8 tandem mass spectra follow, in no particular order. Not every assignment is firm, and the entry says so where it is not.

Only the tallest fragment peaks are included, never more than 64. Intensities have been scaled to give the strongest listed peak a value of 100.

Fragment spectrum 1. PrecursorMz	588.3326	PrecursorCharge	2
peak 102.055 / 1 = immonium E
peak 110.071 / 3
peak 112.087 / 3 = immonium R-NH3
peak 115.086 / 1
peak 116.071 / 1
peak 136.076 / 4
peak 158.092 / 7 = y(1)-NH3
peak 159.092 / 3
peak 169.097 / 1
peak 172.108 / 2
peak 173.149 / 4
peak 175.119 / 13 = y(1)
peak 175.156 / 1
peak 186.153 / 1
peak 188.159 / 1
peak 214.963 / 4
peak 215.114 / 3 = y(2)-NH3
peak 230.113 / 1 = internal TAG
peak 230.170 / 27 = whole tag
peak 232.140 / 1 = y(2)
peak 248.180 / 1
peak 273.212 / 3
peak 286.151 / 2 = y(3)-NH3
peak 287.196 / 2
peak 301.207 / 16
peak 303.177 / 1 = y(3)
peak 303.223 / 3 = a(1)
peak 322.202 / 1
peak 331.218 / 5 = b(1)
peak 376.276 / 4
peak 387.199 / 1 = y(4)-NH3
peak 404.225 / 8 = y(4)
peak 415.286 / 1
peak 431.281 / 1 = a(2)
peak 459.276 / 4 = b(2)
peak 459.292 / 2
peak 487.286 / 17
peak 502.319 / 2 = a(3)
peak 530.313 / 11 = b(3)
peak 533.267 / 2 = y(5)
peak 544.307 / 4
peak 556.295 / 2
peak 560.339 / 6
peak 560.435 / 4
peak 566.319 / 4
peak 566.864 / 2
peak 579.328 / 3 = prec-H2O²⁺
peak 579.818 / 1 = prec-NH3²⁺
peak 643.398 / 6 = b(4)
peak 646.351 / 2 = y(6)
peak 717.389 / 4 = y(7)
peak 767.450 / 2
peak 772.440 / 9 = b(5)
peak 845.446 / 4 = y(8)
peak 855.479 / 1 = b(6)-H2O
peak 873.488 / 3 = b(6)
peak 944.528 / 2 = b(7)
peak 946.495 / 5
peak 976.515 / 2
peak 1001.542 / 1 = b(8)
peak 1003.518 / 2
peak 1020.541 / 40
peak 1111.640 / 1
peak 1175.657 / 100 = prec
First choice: [TMT6plex]-TQAIETAGR (prob. 0.99)

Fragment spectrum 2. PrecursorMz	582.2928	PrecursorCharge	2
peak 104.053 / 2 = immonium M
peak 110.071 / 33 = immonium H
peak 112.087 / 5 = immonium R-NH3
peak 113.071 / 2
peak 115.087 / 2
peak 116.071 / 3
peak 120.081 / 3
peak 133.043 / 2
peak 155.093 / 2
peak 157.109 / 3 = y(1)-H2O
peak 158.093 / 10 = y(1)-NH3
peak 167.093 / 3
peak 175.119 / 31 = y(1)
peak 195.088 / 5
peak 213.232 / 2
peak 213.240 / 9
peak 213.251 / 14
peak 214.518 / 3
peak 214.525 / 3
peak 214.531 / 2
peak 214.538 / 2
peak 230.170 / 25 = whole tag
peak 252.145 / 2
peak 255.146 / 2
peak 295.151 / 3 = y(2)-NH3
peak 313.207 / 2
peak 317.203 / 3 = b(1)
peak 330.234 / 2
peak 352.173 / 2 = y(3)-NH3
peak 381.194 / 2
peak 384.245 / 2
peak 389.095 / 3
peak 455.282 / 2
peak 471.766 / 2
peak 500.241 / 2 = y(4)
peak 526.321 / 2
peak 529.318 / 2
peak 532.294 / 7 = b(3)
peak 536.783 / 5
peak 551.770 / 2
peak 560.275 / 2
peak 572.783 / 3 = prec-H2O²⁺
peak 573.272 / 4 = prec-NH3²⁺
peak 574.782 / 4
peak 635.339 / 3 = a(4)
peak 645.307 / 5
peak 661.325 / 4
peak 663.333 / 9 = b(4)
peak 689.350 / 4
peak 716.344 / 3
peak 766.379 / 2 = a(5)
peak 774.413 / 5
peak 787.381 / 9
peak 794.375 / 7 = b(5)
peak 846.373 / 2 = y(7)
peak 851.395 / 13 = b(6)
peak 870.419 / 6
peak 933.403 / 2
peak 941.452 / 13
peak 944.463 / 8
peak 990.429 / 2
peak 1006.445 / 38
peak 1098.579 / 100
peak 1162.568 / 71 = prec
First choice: [TMT6plex]-STNMMGHR with an M+1 precursor (prob. 0.90)

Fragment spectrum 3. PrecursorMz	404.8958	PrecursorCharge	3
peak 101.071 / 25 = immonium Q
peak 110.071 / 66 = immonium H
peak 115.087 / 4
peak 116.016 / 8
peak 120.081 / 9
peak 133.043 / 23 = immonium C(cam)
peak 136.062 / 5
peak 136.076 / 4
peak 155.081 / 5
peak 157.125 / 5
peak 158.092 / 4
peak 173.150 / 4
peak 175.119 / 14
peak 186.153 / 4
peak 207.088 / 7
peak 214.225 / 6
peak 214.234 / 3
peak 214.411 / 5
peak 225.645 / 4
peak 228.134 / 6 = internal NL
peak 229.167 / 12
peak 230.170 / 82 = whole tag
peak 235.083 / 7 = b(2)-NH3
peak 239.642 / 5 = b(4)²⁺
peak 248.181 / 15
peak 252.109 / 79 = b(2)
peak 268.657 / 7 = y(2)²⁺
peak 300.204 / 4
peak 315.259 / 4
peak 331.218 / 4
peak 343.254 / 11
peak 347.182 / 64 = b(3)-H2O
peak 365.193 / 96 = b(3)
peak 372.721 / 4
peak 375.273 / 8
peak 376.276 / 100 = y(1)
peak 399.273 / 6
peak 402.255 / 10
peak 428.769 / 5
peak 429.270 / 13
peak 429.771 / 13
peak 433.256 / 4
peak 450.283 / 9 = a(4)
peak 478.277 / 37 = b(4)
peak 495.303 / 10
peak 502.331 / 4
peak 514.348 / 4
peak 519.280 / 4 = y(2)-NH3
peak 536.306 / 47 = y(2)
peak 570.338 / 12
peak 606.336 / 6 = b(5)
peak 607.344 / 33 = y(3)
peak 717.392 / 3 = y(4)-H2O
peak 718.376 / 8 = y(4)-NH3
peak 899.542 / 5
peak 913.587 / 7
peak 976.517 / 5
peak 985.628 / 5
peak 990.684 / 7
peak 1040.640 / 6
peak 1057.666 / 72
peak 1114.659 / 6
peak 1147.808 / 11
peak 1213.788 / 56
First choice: HNLLQAC[Carbamidomethyl]K[TMT6plex] (prob. 0.99)

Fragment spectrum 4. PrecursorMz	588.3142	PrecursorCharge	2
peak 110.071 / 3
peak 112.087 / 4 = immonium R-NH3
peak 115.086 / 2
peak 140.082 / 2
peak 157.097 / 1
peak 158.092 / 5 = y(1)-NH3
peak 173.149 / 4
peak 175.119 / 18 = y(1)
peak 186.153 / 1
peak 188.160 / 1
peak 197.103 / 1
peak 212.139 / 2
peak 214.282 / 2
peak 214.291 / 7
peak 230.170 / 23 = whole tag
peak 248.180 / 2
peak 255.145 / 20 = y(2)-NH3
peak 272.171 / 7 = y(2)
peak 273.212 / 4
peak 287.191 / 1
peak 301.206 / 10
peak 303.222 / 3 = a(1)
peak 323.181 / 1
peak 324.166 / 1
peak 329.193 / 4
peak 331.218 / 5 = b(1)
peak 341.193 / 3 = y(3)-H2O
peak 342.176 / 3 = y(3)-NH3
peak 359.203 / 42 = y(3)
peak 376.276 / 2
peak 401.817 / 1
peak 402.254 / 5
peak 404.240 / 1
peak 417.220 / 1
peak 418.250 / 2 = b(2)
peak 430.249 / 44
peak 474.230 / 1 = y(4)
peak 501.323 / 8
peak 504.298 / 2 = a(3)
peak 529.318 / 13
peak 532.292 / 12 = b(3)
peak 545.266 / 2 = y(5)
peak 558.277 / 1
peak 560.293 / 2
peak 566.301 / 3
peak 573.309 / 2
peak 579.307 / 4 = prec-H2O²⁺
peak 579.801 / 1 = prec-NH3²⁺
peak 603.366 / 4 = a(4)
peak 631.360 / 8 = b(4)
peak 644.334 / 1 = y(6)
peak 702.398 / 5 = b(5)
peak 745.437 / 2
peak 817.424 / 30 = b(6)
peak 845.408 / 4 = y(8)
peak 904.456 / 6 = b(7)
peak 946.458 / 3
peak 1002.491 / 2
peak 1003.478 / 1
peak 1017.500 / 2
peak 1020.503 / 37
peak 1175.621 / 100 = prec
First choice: [TMT6plex]-TSNVADSPR (prob. 0.99)

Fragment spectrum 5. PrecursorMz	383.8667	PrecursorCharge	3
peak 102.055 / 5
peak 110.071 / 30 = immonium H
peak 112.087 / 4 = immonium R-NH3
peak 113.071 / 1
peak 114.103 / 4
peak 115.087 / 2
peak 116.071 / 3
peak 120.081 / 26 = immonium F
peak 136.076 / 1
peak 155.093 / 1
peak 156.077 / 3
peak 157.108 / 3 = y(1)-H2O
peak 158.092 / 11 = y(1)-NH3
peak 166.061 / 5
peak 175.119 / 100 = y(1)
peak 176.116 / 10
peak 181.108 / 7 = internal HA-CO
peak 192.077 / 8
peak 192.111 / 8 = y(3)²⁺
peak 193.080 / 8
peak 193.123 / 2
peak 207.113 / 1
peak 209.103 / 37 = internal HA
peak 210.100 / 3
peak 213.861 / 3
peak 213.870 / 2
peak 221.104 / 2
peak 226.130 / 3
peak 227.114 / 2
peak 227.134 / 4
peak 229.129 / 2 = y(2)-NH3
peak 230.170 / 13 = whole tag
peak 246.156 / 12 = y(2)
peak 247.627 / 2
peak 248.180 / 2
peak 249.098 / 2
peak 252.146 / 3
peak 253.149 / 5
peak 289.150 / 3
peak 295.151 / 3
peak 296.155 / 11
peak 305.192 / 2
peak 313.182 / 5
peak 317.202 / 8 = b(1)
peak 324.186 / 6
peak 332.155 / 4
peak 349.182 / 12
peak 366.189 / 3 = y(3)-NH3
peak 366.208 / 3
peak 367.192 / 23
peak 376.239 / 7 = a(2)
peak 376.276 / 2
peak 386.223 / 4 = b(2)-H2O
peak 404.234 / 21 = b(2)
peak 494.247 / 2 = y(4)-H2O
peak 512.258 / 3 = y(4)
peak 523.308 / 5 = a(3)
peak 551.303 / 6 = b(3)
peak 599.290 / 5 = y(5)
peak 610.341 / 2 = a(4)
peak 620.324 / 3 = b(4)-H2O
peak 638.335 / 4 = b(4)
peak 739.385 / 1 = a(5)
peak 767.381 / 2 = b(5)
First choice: [TMT6plex]-SSFSQ[Deamidated]HAR (prob. 0.99)

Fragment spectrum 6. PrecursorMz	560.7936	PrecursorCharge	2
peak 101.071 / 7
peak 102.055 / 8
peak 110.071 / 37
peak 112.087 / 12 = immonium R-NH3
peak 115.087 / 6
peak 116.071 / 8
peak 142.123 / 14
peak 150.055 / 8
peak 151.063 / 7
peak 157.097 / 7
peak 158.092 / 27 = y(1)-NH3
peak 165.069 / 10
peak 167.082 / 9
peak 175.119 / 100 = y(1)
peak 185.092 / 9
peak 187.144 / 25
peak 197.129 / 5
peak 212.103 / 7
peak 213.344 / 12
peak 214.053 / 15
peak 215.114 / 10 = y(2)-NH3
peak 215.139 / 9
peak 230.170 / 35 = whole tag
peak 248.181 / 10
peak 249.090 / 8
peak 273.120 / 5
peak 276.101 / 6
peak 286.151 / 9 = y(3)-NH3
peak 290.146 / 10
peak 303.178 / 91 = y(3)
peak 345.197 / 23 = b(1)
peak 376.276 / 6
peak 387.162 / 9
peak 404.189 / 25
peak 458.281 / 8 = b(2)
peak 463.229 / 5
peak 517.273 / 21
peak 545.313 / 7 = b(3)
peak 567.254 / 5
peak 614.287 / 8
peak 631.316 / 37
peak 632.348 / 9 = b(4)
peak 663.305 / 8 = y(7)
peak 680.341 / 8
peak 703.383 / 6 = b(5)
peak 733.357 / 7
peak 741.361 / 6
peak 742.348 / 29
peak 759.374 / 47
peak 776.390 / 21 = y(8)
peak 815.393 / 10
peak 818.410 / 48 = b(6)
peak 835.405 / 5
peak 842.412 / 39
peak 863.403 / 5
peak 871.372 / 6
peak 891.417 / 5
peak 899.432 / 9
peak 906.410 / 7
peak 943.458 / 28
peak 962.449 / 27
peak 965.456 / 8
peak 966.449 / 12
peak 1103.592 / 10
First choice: [TMT6plex]-N[Deamidated]LSSADAGR (prob. 0.99)

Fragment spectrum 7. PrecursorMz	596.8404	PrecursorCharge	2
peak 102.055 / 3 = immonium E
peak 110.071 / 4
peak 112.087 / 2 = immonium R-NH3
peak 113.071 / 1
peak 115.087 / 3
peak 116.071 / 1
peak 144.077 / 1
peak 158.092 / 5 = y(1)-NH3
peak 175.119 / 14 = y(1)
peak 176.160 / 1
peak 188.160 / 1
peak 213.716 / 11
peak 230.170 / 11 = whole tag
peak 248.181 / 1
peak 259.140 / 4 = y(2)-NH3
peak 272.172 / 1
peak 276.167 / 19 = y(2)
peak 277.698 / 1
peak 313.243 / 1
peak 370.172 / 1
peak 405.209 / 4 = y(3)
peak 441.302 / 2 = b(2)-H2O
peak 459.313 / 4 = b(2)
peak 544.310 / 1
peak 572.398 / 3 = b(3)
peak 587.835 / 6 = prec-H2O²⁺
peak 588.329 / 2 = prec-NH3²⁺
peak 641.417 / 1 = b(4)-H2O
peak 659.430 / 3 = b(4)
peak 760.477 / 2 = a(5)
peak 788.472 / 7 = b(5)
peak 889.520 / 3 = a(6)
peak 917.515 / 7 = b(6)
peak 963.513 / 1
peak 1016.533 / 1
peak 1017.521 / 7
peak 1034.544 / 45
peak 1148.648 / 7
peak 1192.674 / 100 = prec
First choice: [TMT6plex]-KTLSEETR (prob. 0.75); K[TMT6plex]TLSEETR (prob. 0.10)
Same sequence; the site is what is uncertain.

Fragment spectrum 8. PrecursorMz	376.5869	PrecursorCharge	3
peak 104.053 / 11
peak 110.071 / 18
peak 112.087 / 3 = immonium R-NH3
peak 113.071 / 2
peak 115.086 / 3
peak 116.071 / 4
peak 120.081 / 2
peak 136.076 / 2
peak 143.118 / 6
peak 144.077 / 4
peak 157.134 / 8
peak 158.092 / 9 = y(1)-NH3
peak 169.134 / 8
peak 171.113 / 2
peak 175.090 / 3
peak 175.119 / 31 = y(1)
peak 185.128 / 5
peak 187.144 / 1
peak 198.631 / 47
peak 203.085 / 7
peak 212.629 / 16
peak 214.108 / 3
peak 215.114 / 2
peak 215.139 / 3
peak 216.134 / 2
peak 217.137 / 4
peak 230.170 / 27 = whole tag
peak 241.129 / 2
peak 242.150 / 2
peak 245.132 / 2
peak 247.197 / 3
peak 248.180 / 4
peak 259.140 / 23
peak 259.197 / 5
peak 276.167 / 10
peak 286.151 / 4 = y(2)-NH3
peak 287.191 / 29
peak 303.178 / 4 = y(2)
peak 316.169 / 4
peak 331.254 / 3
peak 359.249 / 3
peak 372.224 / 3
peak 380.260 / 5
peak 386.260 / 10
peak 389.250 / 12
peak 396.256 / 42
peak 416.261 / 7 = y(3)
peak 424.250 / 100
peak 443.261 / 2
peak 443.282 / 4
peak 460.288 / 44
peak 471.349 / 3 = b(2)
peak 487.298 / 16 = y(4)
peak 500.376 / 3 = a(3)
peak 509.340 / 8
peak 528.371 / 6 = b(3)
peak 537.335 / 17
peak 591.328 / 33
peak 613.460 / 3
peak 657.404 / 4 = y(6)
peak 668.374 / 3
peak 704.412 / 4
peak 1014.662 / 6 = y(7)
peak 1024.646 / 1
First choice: LK[TMT6plex]GLALQR (prob. 0.90)

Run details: The sample analysed here came from Homo sapiens. Enzyme used for proteolysis: trypsin. For these measurements the instrument was Q Exactive HF-X. Fragment peaks have been charge-reduced to 1+ wherever their charge could be determined.